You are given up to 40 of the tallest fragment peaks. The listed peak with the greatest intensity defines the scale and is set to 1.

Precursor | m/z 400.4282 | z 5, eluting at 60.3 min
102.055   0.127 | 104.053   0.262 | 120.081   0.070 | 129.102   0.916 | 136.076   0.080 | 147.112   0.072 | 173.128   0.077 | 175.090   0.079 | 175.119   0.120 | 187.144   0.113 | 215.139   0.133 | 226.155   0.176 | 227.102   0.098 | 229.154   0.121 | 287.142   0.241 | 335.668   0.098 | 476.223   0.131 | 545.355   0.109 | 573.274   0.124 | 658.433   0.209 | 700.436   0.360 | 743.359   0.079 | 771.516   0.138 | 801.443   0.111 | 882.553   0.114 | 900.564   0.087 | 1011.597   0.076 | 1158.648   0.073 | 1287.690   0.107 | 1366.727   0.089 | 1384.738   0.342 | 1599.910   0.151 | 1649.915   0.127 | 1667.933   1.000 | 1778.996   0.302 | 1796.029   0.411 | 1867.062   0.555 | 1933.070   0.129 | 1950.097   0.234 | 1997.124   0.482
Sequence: MAKGQRLC[Carbamidomethyl]QPKPKVQTK, 0.90
Elemental formula: C85H152N28O23S2 | Theoretical neutral mass: 1997.1027 Da | Error: +1.0 ppm | Explained intensity: 49% | Bonds covered: 5 of 16
Assignments:
102.055   0.127 unassigned | 104.053   0.262 imm(M) | 120.081   0.070 unassigned | 129.102   0.916 y1-H2O | 136.076   0.080 unassigned | 147.112   0.072 y1 | 173.128   0.077 unassigned | 175.090   0.079 a2 | 175.119   0.120 unassigned | 187.144   0.113 unassigned | 215.139   0.133 unassigned | 226.155   0.176 unassigned | 227.102   0.098 unassigned | 229.154   0.121 unassigned | 287.142   0.241 unassigned | 335.668   0.098 unassigned | 476.223   0.131 unassigned | 545.355   0.109 unassigned | 573.274   0.124 unassigned | 658.433   0.209 unassigned | 700.436   0.360 y6 | 743.359   0.079 unassigned | 771.516   0.138 unassigned | 801.443   0.111 unassigned | 882.553   0.114 unassigned | 900.564   0.087 unassigned | 1011.597   0.076 unassigned | 1158.648   0.073 unassigned | 1287.690   0.107 unassigned | 1366.727   0.089 unassigned | 1384.738   0.342 unassigned | 1599.910   0.151 unassigned | 1649.915   0.127 y14-H2O | 1667.933   1.000 y14 | 1778.996   0.302 y15-NH3 | 1796.029   0.411 y15 | 1867.062   0.555 y16 | 1933.070   0.129 unassigned | 1950.097   0.234 unassigned | 1997.124   0.482 unassigned

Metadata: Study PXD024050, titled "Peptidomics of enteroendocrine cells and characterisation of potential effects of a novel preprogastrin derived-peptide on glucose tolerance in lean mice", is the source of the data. The sample originates from Mus musculus. The peptides were not produced by a protease digestion step. Instrument used: Q Exactive.